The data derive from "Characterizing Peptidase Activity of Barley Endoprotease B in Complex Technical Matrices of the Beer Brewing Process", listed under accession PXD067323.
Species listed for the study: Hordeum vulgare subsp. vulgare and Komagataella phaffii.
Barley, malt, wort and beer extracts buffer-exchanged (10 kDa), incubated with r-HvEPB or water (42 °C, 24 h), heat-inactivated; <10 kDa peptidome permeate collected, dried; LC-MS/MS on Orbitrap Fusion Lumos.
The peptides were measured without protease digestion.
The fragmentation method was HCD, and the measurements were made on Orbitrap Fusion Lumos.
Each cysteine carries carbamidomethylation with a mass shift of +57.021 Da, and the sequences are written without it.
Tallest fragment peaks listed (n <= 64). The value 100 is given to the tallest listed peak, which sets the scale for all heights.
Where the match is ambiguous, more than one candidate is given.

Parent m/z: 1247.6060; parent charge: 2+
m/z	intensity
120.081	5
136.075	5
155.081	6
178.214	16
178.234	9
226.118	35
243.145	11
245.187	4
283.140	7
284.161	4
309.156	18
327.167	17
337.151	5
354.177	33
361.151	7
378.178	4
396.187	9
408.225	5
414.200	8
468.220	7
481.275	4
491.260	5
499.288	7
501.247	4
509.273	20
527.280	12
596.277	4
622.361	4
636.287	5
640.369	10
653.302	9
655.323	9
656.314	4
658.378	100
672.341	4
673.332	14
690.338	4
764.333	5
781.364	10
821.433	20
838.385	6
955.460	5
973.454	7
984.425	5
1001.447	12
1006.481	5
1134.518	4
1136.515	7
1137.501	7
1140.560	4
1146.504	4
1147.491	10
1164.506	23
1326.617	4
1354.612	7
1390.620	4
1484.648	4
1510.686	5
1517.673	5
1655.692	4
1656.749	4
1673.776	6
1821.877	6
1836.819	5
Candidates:
1. ATFPQQPGQGQGQQGYYPGATSLL, 0.90
Mass error: +2.0 ppm
Intensity explained: 54%
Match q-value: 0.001
Neutral mass: 2493.197 Da
Residues whose order the peaks leave open: A1-Q6, P7-Q9, G10-Q11, G12-G15, P18-S22
Ions assigned:
120.081: immonium F
136.075: immonium Y
155.081: b2-H2O
226.118: PGA internal
245.187: y2
283.140: QPG internal
327.167: PGAT internal
354.177: PQQ internal
414.200: PGATS internal
468.220: PGQGQ internal
501.247: FPQQ internal
527.280: PGATSL internal
640.369: y7-H2O
655.323: b6-H2O
656.314: b6-NH3
658.378: y7
673.332: b6
821.433: y8
955.460: b9
1140.560: b11
1510.686: b15
1656.749: b16-NH3
1673.776: b16
1821.877: y18
1836.819: b17